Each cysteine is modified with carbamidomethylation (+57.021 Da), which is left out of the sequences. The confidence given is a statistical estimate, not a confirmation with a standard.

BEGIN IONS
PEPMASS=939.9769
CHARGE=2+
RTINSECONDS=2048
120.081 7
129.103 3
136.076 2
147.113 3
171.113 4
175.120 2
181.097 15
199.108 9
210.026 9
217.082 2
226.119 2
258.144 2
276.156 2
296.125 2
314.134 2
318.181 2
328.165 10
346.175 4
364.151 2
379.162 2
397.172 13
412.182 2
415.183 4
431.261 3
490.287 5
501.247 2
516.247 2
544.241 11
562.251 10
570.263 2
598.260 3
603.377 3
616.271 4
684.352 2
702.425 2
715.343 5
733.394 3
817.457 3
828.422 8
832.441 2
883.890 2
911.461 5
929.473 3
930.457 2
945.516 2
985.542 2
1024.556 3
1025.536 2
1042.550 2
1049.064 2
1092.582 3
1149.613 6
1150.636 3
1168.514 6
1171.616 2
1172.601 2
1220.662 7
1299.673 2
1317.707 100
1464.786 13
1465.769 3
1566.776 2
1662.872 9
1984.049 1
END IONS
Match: TDPTFPAGFQDVITIEK
Estimated confidence: firm, 99%
Modifications: none
Elemental formula: C86H131N19O28
Calculated monoisotopic mass: 1877.9411 Da
Error: -1.0 ppm
Explained intensity: 74%
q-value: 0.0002
Protein match: 40S ribosomal protein S4 (ACA1_097000, L8GJ32)
Residues: 56-72
Protein's organism: Acanthamoeba castellanii
Annotation:
120.081 → imm(F)
129.103 → y1-H2O
147.113 → y1
171.113 → PT-CO internal
181.097 → PT-H2O internal
199.108 → PT internal
217.082 → b2
226.119 → PAG internal
258.144 → y2-H2O
276.156 → y2
296.125 → b3-H2O
314.134 → b3
328.165 → PTF-H2O internal
346.175 → PTF internal
397.172 → b4-H2O
415.183 → b4
490.287 → y4
501.247 → PAGFQ internal
544.241 → b5-H2O
562.251 → b5
603.377 → y5
616.271 → PAGFQD internal
817.457 → y7
945.516 → y8
1092.582 → y9
1149.613 → y10
1220.662 → y11
1317.707 → y12
1464.786 → y13
1662.872 → y15

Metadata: Sampled organism(s): Acanthamoeba castellanii str. Neff. The sample: strain: Neff; material: purified mature cyst walls. The protease here was trypsin.